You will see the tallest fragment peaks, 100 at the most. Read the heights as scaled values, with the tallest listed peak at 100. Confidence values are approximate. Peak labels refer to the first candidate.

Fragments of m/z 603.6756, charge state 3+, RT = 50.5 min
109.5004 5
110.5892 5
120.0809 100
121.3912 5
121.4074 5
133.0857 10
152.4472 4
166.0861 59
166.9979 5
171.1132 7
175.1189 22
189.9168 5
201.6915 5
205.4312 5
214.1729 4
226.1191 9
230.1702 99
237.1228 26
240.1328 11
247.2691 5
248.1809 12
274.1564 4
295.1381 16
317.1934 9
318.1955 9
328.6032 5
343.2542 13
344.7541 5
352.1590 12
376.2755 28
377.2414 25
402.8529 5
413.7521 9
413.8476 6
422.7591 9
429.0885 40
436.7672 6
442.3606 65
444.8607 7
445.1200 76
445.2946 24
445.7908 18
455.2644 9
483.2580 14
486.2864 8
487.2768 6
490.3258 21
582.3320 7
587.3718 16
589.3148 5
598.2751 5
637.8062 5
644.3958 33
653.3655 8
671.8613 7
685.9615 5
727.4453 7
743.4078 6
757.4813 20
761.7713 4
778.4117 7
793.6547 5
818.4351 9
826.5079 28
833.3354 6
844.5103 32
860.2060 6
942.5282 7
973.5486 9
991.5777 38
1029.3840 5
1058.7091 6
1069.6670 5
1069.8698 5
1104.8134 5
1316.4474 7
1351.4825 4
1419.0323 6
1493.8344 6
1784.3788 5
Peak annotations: imm. F at 120.0809, y1 at 166.0861, int(PAG) at 226.1191, tag ion at 230.1702, y2 at 237.1228, b1 at 377.2414, int(PAGSGL) at 483.2580, b3 at 587.3718, b4 at 644.3958, b5 at 757.4813, y9 at 818.4351, b6-H2O at 826.5079, b6 at 844.5103, b7 at 991.5777
Match: [TMT6plex]-FPIGISFPAGSGLVAF (strong, 90%)
Formula: C86[13C]4H134N17[15N]O21 | Calculated monoisotopic mass: 1808.0075 Da | Precursor mass error: -1.4 ppm | Share of listed intensity explained: 43% | Cleavages seen: 8 of 15

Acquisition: The peptides come from proteins digested with trypsin. Precursors were fragmented using HCD.